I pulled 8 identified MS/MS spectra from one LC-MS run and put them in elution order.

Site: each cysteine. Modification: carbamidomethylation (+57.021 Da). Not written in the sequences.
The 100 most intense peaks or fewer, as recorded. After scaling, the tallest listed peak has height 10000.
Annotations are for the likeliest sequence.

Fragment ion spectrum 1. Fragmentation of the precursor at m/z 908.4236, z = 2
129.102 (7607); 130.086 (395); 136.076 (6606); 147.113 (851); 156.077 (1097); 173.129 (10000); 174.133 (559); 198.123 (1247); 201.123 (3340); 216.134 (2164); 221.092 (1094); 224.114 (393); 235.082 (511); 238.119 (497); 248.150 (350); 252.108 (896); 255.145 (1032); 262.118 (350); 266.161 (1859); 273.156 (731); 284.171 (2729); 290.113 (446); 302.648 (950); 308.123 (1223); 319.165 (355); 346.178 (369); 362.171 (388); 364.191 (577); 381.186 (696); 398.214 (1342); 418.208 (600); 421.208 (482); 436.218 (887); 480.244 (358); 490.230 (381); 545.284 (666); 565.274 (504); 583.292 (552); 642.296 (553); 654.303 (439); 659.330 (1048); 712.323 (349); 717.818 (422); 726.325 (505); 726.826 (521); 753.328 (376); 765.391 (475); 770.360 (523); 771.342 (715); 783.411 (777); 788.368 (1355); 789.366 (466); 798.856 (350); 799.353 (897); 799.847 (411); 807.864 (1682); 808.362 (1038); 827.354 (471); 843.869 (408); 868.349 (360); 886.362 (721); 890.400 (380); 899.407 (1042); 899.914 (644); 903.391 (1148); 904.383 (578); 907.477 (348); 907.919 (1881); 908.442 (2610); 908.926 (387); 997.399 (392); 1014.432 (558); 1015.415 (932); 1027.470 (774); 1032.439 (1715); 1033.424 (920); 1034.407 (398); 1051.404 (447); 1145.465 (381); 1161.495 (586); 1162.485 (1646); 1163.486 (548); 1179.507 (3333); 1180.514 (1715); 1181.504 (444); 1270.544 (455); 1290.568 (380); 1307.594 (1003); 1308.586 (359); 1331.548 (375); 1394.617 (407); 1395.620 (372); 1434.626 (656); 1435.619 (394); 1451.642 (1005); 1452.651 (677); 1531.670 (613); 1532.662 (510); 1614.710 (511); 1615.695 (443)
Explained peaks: 129.102 is y_1-H2O+ | 130.086 is y_1-NH3+ | 136.076 is imm Y | 147.113 is y_1+ | 173.129 is a_2+ | 174.133 is a_2+ isotope | 198.123 is int(SK-H2O) | 201.123 is b_2+ | 216.134 is int(SK) | 221.092 is int(YG) | 224.114 is int(NH-CO) | 252.108 is int(NH) | 255.145 is int(GSK-H2O) | 262.118 is int(NF) | 266.161 is y_2-H2O+ | 273.156 is int(GSK) | 284.171 is y_2+ | 290.113 is int(YGS-H2O) | 308.123 is int(YGS) | 346.178 is b_3-H2O+ | 364.191 is b_3+ | 381.186 is y_3-NH3+ | 398.214 is y_3+ | 421.208 is b_4+ | 436.218 is int(YGSK) | 490.230 is b_5-H2O+ | 545.284 is y_4+ | 642.296 is y_5-NH3+ | 654.303 is y_10++ | 659.330 is y_5+ | 717.818 is y_12-NH3++ | 726.325 is y_12++ | 726.826 is y_12++ isotope | 765.391 is b_7-H2O+ | 770.360 is y_6-H2O+ | 771.342 is y_6-NH3+ | 783.411 is b_7+ | 788.368 is y_6+ | 789.366 is y_6+ isotope | 798.856 is y_13-H2O++ | 799.353 is y_13-NH3++ | 799.847 is y_13-NH3++ isotope | 807.864 is y_13++ | 808.362 is y_13++ isotope | 886.362 is y_7-NH3+ | 899.407 is prec-NH3++ | 899.914 is prec-NH3++ isotope | 903.391 is y_7+ | 907.919 is prec++ | 1014.432 is y_8-H2O+ | 1015.415 is y_8-NH3+ | 1027.470 is b_9+ | 1032.439 is y_8+ | 1161.495 is y_9-H2O+ | 1162.485 is y_9-NH3+ | 1163.486 is y_9-NH3+ isotope | 1179.507 is y_9+ | 1180.514 is y_9+ isotope | 1270.544 is b_11+ | 1290.568 is y_10-NH3+ | 1307.594 is y_10+ | 1394.617 is y_11+ | 1395.620 is y_11+ isotope | 1434.626 is y_12-NH3+ | 1435.619 is y_12-NH3+ isotope | 1451.642 is y_12+ | 1452.651 is y_12+ isotope | 1531.670 is b_13+ | 1532.662 is b_13+ isotope | 1614.710 is y_13+
Top hit: SIYGSKFEDENFNHK at M+1 - 99%

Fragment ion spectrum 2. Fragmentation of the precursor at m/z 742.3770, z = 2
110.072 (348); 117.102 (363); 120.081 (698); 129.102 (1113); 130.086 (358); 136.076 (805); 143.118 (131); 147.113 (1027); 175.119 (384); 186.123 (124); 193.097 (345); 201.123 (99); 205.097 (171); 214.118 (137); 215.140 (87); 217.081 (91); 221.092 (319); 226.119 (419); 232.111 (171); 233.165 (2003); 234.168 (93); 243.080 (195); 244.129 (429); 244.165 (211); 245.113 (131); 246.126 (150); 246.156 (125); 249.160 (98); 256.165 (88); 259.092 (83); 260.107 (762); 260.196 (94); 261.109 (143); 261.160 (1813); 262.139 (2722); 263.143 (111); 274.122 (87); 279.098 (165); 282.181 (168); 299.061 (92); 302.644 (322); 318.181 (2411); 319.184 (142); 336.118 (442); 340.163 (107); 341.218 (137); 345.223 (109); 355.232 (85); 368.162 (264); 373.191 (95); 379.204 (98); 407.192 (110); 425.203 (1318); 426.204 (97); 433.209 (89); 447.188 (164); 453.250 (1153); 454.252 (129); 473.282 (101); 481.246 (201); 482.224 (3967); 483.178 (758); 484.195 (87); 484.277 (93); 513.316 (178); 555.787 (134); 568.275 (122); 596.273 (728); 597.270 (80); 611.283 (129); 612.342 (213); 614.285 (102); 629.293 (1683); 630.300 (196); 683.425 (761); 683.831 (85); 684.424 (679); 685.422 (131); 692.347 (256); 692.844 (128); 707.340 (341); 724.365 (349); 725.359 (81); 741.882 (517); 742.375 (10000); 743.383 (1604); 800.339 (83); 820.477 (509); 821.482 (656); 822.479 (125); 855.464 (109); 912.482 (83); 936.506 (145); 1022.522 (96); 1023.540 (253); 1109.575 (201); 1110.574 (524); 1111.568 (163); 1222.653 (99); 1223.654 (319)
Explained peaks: 110.072 is imm H | 175.119 is y_1+ | 232.111 is a_2+ | 246.156 is y_2+ | 260.107 is b_2+ | 261.109 is b_2+ isotope | 345.223 is y_3+ | 373.191 is b_3+ | 473.282 is y_4+ | 683.425 is y_6+ | 684.424 is y_6+ isotope | 685.422 is y_6+ 2nd isotope | 820.477 is y_7+ | 821.482 is y_7+ isotope | 822.479 is y_7+ 2nd isotope | 1109.575 is y_10+ | 1110.574 is y_10+ isotope | 1222.653 is y_11+ | 1223.654 is y_11+ isotope
Top hit: VCLSSDHPLQVAR at M+2 - 90%

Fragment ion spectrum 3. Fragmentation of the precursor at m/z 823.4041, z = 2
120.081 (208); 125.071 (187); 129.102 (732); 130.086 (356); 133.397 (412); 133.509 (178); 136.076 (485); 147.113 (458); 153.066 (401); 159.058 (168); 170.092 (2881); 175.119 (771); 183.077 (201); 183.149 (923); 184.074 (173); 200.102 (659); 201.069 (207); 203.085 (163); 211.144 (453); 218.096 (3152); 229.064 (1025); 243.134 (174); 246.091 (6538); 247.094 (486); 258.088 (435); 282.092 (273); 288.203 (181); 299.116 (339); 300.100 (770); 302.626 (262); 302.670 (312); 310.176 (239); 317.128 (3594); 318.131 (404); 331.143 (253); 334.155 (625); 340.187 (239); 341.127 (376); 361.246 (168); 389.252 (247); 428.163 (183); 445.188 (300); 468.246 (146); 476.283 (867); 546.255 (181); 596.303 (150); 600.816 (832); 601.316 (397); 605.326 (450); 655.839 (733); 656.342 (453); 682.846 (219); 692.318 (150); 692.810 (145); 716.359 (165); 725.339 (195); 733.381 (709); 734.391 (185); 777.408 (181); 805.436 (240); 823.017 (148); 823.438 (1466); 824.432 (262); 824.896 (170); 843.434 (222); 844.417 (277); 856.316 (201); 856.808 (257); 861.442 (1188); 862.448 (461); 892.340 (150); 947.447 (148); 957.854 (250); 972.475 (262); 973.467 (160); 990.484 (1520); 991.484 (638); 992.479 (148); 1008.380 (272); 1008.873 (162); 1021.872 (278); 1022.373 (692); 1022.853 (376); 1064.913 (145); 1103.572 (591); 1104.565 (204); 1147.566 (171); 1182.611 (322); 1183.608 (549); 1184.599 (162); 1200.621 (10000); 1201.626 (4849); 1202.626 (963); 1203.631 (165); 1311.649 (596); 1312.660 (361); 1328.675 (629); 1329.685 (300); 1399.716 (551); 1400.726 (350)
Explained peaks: 175.119 is y_1+ | 183.149 is int(PI-CO) | 200.102 is int(AQ) | 203.085 is int(MA) | 211.144 is int(PI) | 218.096 is a_2+ | 229.064 is b_2-NH3+ | 243.134 is int(IE) | 246.091 is b_2+ | 247.094 is b_2+ isotope | 288.203 is y_2+ | 299.116 is b_3-H2O+ | 300.100 is b_3-NH3+ | 317.128 is b_3+ | 318.131 is int(EST) | 331.143 is int(MAQ) | 340.187 is int(PIE) | 389.252 is y_3+ | 428.163 is b_4-NH3+ | 445.188 is b_4+ | 468.246 is int(QPIE) | 476.283 is y_4+ | 596.303 is int(PIEQQ) | 600.816 is y_10++ | 601.316 is y_10++ isotope | 605.326 is y_5+ | 655.839 is y_11-H2O++ | 656.342 is y_11-H2O++ isotope | 716.359 is y_6-NH3+ | 733.381 is y_6+ | 734.391 is y_6+ isotope | 843.434 is y_7-H2O+ | 844.417 is y_7-NH3+ | 861.442 is y_7+ | 862.448 is y_7+ isotope | 972.475 is y_8-H2O+ | 990.484 is y_8+ | 991.484 is y_8+ isotope | 992.479 is y_8+ 2nd isotope | 1103.572 is y_9+ | 1182.611 is y_10-H2O+ | 1183.608 is y_10-H2O+ isotope | 1200.621 is y_10+ | 1201.626 is y_10+ isotope | 1202.626 is y_10+ 2nd isotope | 1203.631 is y_10+ 3rd isotope | 1311.649 is y_11-NH3+ | 1312.660 is y_11-NH3+ isotope | 1328.675 is y_11+ | 1329.685 is y_11+ isotope | 1399.716 is y_12+ | 1400.726 is y_12+ isotope
Top hit: NMAQPIEQQESTLR at M+1 - 99%

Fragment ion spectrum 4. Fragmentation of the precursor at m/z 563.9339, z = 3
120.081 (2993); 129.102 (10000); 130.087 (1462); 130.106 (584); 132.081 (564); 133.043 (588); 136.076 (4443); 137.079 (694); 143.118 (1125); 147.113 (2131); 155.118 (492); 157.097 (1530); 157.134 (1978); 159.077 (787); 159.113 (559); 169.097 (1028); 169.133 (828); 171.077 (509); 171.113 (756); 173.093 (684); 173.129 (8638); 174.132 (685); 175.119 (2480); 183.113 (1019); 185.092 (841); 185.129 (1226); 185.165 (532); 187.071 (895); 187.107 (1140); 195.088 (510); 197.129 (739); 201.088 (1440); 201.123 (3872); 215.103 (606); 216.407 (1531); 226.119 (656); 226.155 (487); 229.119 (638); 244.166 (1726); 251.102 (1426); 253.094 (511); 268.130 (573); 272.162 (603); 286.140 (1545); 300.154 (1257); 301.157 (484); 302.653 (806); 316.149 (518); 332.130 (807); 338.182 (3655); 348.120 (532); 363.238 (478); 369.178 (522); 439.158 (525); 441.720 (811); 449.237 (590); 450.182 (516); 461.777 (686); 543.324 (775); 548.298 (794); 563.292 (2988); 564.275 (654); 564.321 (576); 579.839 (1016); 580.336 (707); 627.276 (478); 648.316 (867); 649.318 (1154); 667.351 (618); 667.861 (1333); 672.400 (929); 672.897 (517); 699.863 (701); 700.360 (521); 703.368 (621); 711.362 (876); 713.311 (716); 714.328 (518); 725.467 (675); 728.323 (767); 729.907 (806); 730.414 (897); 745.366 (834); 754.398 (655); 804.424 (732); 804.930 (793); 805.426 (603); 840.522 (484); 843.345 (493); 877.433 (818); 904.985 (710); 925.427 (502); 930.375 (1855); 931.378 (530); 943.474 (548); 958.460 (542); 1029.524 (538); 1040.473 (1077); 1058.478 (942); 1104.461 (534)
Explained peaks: 136.076 is imm Y | 137.079 is imm Y isotope | 173.129 is a_2+ | 174.132 is a_2+ isotope | 175.119 is y_1+ | 183.113 is b_2-H2O+ | 201.123 is b_2+ | 244.166 is a_3+ | 272.162 is b_3+ | 332.130 is int(AEM) | 338.182 is y_2+ | 627.276 is y_5+ | 728.323 is y_6+ | 843.345 is y_7+ | 930.375 is y_8+ | 931.378 is y_8+ isotope | 1040.473 is y_9-H2O+ | 1058.478 is y_9+
Top hit: SLAEMVKSDTSSDYR at M+1 - 99%

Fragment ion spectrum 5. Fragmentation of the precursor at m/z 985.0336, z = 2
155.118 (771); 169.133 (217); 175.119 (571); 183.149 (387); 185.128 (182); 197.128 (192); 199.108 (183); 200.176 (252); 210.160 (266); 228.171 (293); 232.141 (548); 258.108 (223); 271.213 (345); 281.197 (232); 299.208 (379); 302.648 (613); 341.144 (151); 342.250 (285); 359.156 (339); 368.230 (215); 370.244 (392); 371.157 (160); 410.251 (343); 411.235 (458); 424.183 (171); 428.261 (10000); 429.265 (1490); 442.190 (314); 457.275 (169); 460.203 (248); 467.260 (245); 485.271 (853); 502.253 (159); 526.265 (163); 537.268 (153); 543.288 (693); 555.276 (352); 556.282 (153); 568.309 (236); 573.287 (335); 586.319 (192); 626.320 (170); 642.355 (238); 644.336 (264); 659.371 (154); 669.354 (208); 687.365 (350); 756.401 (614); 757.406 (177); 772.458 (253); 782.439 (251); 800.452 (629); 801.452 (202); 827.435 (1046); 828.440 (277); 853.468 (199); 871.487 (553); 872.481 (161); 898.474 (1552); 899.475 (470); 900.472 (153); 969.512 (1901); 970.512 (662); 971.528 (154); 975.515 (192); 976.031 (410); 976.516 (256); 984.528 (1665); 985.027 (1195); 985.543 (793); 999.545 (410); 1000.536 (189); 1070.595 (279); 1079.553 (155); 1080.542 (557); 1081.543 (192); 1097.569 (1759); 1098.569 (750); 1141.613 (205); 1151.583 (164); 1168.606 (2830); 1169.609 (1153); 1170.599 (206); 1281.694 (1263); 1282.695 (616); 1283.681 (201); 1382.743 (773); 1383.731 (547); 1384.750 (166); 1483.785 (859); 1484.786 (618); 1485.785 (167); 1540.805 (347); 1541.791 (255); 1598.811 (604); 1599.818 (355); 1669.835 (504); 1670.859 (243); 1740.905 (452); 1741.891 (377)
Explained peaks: 169.133 is int(PV-CO) | 175.119 is y_1+ | 185.128 is int(LA) | 197.128 is int(PV) | 200.176 is a_2+ | 210.160 is b_2-H2O+ | 228.171 is b_2+ | 232.141 is y_2+ | 258.108 is int(AAD) | 271.213 is a_3+ | 281.197 is b_3-H2O+ | 299.208 is b_3+ | 342.250 is a_4+ | 359.156 is int(AADT) | 370.244 is b_4+ | 410.251 is y_4-H2O+ | 411.235 is y_4-NH3+ | 428.261 is y_4+ | 429.265 is y_4+ isotope | 457.275 is a_5+ | 467.260 is b_5-H2O+ | 485.271 is b_5+ | 526.265 is y_5-NH3+ | 543.288 is y_5+ | 568.309 is b_6-H2O+ | 586.319 is b_6+ | 642.355 is y_6+ | 659.371 is a_7+ | 669.354 is b_7-H2O+ | 687.365 is b_7+ | 756.401 is y_7+ | 757.406 is y_7+ isotope | 772.458 is a_8+ | 782.439 is b_8-H2O+ | 800.452 is b_8+ | 801.452 is b_8+ isotope | 827.435 is y_8+ | 828.440 is y_8+ isotope | 853.468 is b_9-H2O+ | 871.487 is b_9+ | 898.474 is y_9+ | 899.475 is y_9+ isotope | 900.472 is y_9+ 2nd isotope | 969.512 is y_10+ | 970.512 is y_10+ isotope | 975.515 is prec-H2O++ | 984.528 is prec++ | 985.027 is prec++ isotope | 999.545 is b_10+ | 1070.595 is b_11+ | 1079.553 is y_11-H2O+ | 1080.542 is y_11-NH3+ | 1081.543 is y_11-NH3+ isotope | 1097.569 is y_11+ | 1098.569 is y_11+ isotope | 1141.613 is b_12+ | 1151.583 is y_12-NH3+ | 1168.606 is y_12+ | 1169.609 is y_12+ isotope | 1281.694 is y_13+ | 1282.695 is y_13+ isotope | 1382.743 is y_14+ | 1483.785 is y_15+ | 1484.786 is y_15+ isotope | 1485.785 is y_15+ 2nd isotope | 1540.805 is b_16+ | 1598.811 is y_16+ | 1599.818 is y_16+ isotope | 1669.835 is y_17+ | 1740.905 is y_18+
Top hit: KVAADTTLAQAAANVDPVGR at M+1 - 99%

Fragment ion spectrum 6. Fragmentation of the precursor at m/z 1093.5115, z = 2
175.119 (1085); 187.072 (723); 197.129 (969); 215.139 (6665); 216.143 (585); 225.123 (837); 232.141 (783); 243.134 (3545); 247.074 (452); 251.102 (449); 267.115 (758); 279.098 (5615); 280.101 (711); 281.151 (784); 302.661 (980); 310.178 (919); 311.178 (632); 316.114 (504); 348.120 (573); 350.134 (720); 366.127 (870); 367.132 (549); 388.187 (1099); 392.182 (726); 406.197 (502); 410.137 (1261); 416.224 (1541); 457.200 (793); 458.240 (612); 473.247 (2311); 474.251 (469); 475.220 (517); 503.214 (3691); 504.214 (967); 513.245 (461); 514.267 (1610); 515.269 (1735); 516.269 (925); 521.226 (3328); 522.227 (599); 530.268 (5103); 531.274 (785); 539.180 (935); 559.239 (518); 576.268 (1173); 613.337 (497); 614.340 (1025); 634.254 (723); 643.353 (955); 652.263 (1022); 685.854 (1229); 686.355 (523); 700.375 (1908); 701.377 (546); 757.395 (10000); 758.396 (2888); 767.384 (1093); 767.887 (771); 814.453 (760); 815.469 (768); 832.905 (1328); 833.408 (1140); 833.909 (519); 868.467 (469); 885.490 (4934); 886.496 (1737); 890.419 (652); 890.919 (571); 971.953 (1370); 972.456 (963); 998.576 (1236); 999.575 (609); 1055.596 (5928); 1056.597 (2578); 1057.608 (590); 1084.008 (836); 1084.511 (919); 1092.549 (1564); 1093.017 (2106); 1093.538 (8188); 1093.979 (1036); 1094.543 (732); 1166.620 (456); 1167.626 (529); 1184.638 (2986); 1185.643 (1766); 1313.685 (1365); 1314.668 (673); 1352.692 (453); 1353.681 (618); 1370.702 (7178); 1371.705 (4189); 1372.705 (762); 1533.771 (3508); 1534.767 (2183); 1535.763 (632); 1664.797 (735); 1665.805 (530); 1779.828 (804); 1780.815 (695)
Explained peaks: 175.119 is y_1+ | 187.072 is int(GE) | 215.139 is a_2+ | 216.143 is a_2+ isotope | 225.123 is b_2-H2O+ | 232.141 is y_2+ | 243.134 is b_2+ | 247.074 is int(DM) | 251.102 is int(YD-CO) | 279.098 is int(YD) | 280.101 is int(YD) isotope | 316.114 is int(GEE) | 350.134 is int(YGE) | 388.187 is b_3-H2O+ | 392.182 is int(IYD) | 406.197 is b_3+ | 410.137 is int(YDM) | 416.224 is y_4+ | 473.247 is y_5+ | 474.251 is y_5+ isotope | 503.214 is b_4-H2O+ | 504.214 is b_4-H2O+ isotope | 513.245 is y_6-NH3+ | 521.226 is b_4+ | 522.227 is b_4+ isotope | 530.268 is y_6+ | 531.274 is y_6+ isotope | 634.254 is b_5-H2O+ | 643.353 is y_7+ | 652.263 is b_5+ | 685.854 is y_15++ | 686.355 is y_15++ isotope | 700.375 is y_8+ | 701.377 is y_8+ isotope | 757.395 is y_9+ | 758.396 is y_9+ isotope | 767.384 is y_16++ | 767.887 is y_16++ isotope | 832.905 is y_17++ | 833.408 is y_17++ isotope | 833.909 is y_17++ 2nd isotope | 868.467 is y_10-NH3+ | 885.490 is y_10+ | 886.496 is y_10+ isotope | 890.419 is y_18++ | 890.919 is y_18++ isotope | 971.953 is y_19++ | 972.456 is y_19++ isotope | 998.576 is y_11+ | 999.575 is y_11+ isotope | 1055.596 is y_12+ | 1056.597 is y_12+ isotope | 1057.608 is y_12+ 2nd isotope | 1084.008 is prec-H2O++ | 1084.511 is prec-H2O++ isotope | 1093.017 is prec++ | 1166.620 is y_13-H2O+ | 1167.626 is y_13-H2O+ isotope | 1184.638 is y_13+ | 1185.643 is y_13+ isotope | 1313.685 is y_14+ | 1352.692 is y_15-H2O+ | 1353.681 is y_15-NH3+ | 1370.702 is y_15+ | 1371.705 is y_15+ isotope | 1372.705 is y_15+ 2nd isotope | 1533.771 is y_16+ | 1534.767 is y_16+ isotope | 1535.763 is y_16+ 2nd isotope | 1664.797 is y_17+ | 1665.805 is y_17+ isotope | 1779.828 is y_18+
Top hit: EIYDMYGEEGLKGGIGGPSGR at M+1 - 99%

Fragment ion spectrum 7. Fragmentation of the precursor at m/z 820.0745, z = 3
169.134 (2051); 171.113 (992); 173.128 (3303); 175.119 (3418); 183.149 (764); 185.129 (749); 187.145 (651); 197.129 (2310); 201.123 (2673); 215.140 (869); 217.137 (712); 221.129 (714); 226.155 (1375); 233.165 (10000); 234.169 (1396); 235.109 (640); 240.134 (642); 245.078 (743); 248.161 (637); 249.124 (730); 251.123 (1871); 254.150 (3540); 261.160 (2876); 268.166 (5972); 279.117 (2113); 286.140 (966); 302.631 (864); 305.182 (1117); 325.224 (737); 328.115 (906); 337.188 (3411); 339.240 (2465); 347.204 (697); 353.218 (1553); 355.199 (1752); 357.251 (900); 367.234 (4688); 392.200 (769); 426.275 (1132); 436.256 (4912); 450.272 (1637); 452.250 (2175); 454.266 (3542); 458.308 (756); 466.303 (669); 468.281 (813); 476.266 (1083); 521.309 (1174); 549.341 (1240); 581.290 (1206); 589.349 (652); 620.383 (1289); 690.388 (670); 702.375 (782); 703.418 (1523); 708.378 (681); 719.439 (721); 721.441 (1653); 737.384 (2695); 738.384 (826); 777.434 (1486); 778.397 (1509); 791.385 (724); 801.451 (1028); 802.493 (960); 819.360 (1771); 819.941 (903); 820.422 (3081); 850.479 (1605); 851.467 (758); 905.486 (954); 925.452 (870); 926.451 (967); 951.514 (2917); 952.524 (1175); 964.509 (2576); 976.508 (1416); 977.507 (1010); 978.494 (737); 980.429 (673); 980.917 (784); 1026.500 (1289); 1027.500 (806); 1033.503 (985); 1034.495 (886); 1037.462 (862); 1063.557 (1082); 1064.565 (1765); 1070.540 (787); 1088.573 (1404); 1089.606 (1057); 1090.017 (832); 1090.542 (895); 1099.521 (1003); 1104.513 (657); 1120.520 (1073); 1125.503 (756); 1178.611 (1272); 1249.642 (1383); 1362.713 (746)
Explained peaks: 233.165 is a_2+ | 234.169 is a_2+ isotope | 248.161 is y_2+ | 261.160 is b_2+ | 286.140 is int(GVE) | 305.182 is y_3+ | 452.250 is y_4+ | 476.266 is y_9++ | 581.290 is y_5+ | 737.384 is y_7+ | 738.384 is y_7+ isotope | 850.479 is y_8+ | 951.514 is y_9+ | 952.524 is y_9+ isotope | 1088.573 is y_10+ | 1090.017 is y_19-H2O++ | 1125.503 is b_9+
Top hit: FIEDTFKEDMLHTIGVEFGTK at M+1 - 99%

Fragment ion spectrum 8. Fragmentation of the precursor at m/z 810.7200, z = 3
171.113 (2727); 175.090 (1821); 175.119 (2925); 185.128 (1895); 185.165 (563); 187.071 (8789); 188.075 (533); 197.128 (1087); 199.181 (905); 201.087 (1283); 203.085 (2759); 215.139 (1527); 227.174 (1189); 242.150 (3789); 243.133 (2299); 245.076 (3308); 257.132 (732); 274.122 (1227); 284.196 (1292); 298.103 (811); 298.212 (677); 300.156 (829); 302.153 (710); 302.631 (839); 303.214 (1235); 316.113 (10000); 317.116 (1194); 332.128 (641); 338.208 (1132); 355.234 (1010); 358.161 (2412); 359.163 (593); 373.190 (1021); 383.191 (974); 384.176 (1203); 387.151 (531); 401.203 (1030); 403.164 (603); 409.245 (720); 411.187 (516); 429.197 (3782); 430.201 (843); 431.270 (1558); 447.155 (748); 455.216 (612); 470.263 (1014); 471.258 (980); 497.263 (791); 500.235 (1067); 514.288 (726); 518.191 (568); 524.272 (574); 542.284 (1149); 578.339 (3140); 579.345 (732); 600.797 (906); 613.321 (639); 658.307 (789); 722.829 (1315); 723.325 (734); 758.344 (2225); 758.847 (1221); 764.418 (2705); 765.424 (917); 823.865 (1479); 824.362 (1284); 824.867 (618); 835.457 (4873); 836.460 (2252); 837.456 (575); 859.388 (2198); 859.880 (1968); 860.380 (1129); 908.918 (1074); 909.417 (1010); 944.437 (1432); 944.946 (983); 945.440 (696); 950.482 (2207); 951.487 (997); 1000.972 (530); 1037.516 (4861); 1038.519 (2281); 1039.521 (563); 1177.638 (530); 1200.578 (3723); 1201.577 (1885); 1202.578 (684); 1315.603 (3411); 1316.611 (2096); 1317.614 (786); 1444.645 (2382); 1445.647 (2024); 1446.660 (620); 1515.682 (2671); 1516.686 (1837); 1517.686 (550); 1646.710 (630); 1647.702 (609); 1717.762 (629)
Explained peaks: 171.113 is int(AV) | 175.090 is int(AM-CO) | 175.119 is y_1+ | 185.128 is int(LA) | 187.071 is b_2+ | 188.075 is b_2+ isotope | 199.181 is int(LL-CO) | 201.087 is int(AE) | 203.085 is int(AM) | 215.139 is int(EL-CO) | 227.174 is int(LL) | 242.150 is int(AVA) | 243.133 is int(EL) | 245.076 is int(DE) | 274.122 is int(AMA) | 284.196 is int(LAV) | 298.103 is b_3-H2O+ | 298.212 is int(LLA) | 302.153 is int(VAM) | 303.214 is y_2+ | 316.113 is b_3+ | 317.116 is b_3+ isotope | 332.128 is int(MAE) | 355.234 is int(LAVA) | 358.161 is int(DEL) | 359.163 is int(DEL) isotope | 373.190 is int(AVAM) | 401.203 is a_4+ | 403.164 is int(AMAE) | 411.187 is b_4-H2O+ | 429.197 is b_4+ | 430.201 is b_4+ isotope | 431.270 is y_3+ | 447.155 is int(MAED) | 514.288 is a_5+ | 524.272 is b_5-H2O+ | 542.284 is b_5+ | 578.339 is y_4+ | 579.345 is y_4+ isotope | 600.797 is y_9++ | 613.321 is b_6+ | 658.307 is y_10++ | 722.829 is y_11++ | 723.325 is y_11++ isotope | 758.344 is y_12++ | 758.847 is y_12++ isotope | 764.418 is y_5+ | 765.424 is y_5+ isotope | 823.865 is y_13++ | 824.362 is y_13++ isotope | 824.867 is y_13++ 2nd isotope | 835.457 is y_6+ | 836.460 is y_6+ isotope | 837.456 is y_6+ 2nd isotope | 859.388 is y_14++ | 908.918 is y_15++ | 909.417 is y_15++ isotope | 944.437 is y_16++ | 944.946 is y_16++ isotope | 945.440 is y_16++ 2nd isotope | 950.482 is y_7+ | 951.487 is y_7+ isotope | 1000.972 is y_17++ | 1037.516 is y_8+ | 1038.519 is y_8+ isotope | 1039.521 is y_8+ 2nd isotope | 1200.578 is y_9+ | 1201.577 is y_9+ isotope | 1202.578 is y_9+ 2nd isotope | 1315.603 is y_10+ | 1316.611 is y_10+ isotope | 1317.614 is y_10+ 2nd isotope | 1444.645 is y_11+ | 1445.647 is y_11+ isotope | 1446.660 is y_11+ 2nd isotope | 1515.682 is y_12+ | 1516.686 is y_12+ isotope | 1517.686 is y_12+ 2nd isotope | 1646.710 is y_13+ | 1647.702 is y_13+ isotope | 1717.762 is y_14+
Top hit: ADELLAVAMAEDYSDAWFQKR at M+1 - 99%

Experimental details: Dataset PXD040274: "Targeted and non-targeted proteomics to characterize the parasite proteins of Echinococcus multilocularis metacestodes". The origin of the sample is Echinococcus multilocularis. The sample: material: metacestode vesicle tissue; method: nanoLC C18, Q Exactive, data-dependent label-free. Peptides were produced with trypsin as the protease. Tandem mass spectra were obtained by HCD.